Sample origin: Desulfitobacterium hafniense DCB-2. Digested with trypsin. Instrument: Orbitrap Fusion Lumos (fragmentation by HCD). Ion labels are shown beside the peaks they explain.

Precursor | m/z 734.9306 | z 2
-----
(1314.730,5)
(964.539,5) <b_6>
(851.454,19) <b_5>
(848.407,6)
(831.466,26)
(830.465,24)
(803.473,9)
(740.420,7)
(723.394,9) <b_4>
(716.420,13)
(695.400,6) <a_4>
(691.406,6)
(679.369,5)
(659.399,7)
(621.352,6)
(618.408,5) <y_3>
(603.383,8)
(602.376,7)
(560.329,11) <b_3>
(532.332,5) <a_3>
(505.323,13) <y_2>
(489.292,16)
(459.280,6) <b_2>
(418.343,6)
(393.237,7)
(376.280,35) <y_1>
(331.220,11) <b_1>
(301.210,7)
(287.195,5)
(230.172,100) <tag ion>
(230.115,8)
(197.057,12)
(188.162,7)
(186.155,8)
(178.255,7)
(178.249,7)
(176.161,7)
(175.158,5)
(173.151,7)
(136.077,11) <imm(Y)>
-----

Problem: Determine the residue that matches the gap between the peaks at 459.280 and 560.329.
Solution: The gap comes to 101.049. The residue that fits is threonine (T), residue mass 101.048.

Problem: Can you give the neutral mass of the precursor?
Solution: First m/z − 1.00728, then × 2: 1467.847 Da.

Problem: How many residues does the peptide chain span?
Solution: 8 residues in total.

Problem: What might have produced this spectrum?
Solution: [+229.1629]-TQTYQIEK[+229.1629] [0.99]